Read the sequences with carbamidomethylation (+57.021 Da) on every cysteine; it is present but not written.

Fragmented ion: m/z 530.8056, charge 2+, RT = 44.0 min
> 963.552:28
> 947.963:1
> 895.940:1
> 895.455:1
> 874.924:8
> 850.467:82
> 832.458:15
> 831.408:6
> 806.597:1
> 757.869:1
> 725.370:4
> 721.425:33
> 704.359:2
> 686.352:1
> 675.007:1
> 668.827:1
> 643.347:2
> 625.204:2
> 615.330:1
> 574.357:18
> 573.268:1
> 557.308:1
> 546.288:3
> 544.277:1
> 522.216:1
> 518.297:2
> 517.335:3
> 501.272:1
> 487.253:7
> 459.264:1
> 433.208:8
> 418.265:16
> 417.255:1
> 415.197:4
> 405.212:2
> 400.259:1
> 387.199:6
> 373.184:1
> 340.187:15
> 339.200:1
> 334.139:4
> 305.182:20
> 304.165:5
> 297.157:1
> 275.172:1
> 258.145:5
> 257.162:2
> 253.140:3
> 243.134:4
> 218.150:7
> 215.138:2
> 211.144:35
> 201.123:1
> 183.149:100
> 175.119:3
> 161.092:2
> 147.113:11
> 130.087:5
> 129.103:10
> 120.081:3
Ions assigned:
147.113 y1
218.150 y2
305.182 y3
418.265 y4
517.335 y5
574.357 y6
721.425 y7
850.467 y8
963.552 y9
211.144 b2
340.187 b3
487.253 b4
544.277 b5
643.347 b6
129.103 y1-H2O
130.087 y1-NH3
201.123 y2-NH3
400.259 y4-H2O
832.458 y8-H2O
183.149 a2
459.264 a4
215.138 internal IE-CO
243.134 internal IE
304.165 internal FGV
334.139 internal EFG
433.208 internal EFGV
120.081 imm. F
Possible sequences:
1. PIEFGVLSAK, probability 0.99
Modified residues: none | Formula: C50H81N11O14 | Monoisotopic mass: 1059.5964 Da | Precursor error: +0.2 ppm | Explained intensity: 86% | Bonds covered: 9 of 9 | From protein: Synaptotagmin-17 (SYT17, Q9BSW7) | Position in protein: 126-135 | Taxon: Homo sapiens | Stretches of unproven order: none

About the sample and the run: Taxon: Homo sapiens. The protein sample was treated with trypsin for digestion. Acquired with HCD fragmentation.